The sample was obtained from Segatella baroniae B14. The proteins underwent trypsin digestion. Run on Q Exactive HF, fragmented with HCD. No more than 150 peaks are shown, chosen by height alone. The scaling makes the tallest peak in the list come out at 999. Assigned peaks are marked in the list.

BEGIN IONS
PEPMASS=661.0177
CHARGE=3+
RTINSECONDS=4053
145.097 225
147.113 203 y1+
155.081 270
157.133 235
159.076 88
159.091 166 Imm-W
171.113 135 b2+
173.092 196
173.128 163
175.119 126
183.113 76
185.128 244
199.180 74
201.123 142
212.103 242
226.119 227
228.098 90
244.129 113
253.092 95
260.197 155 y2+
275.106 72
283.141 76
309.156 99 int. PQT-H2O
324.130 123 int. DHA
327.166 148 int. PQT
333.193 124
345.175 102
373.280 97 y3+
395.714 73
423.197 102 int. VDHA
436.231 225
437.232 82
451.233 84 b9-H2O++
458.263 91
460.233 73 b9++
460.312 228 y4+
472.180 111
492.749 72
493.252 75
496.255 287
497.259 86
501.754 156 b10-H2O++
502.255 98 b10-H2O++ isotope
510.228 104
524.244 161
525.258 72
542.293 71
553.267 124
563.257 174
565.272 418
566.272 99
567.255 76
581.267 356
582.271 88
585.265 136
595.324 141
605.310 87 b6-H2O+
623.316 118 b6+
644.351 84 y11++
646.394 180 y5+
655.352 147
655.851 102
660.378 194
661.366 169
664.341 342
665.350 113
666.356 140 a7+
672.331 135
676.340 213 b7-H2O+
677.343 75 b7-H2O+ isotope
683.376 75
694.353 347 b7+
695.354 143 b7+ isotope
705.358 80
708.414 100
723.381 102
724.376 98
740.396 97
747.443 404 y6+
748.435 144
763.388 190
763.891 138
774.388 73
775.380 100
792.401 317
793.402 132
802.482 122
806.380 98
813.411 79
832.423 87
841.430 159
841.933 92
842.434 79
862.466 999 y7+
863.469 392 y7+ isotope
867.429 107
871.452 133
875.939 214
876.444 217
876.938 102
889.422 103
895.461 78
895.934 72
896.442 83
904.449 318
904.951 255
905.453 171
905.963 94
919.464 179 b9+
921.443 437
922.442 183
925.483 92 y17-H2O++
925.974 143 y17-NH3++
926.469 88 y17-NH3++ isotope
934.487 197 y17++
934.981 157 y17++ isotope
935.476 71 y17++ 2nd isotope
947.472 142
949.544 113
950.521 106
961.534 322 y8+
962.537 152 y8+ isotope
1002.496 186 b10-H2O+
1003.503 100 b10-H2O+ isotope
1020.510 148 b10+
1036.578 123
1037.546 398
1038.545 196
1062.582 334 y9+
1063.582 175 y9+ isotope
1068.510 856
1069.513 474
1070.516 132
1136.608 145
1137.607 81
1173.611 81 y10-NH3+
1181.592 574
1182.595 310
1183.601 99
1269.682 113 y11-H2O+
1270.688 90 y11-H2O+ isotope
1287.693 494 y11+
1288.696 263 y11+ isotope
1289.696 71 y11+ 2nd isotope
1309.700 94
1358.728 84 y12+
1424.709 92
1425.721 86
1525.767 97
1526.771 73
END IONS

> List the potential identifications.
LGTVDHAPQTVDTWSLLK - 0.99
Likely interfering peptide: ALVSNQLVYWK (2+, m/z 660.87): b2+ 185.13, y2+ 333.19, y3+ 496.26, y4+ 595.32, y8+ 1037.55, y9+ 1136.61